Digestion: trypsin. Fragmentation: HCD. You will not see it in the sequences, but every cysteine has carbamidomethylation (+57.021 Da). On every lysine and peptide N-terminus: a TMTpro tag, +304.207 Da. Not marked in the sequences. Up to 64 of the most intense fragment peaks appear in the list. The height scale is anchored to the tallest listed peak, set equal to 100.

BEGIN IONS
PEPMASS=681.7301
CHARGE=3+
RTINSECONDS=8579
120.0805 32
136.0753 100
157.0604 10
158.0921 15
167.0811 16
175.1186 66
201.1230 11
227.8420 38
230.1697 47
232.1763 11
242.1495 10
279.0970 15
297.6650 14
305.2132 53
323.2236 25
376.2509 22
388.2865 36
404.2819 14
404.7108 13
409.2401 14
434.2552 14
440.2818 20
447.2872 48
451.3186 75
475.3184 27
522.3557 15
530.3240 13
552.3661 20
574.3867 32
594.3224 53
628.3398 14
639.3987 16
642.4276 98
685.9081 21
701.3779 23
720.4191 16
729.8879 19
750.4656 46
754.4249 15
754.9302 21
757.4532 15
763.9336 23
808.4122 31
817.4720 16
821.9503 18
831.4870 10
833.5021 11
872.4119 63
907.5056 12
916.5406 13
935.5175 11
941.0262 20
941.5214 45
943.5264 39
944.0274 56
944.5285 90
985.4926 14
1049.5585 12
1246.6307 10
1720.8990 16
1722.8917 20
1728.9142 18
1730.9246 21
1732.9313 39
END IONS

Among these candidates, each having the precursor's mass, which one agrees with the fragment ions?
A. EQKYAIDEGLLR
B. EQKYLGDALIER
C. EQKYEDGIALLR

Option: C; peptide: EQKYEDGIALLR.

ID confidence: 0.99
Peak annotations:
mz,ion
175.1186,y1 +R
642.4276,y6
757.4532,y7 +D
1049.5585,y9 +YE
434.2552,b1 +E
701.3779,b6^2+
729.8879,b7^2+ +G
821.9503,b9^2+ +IA
158.0921,y1-17
242.1495,int. GIA
136.0753,immonium Y
305.2132,cleaved tag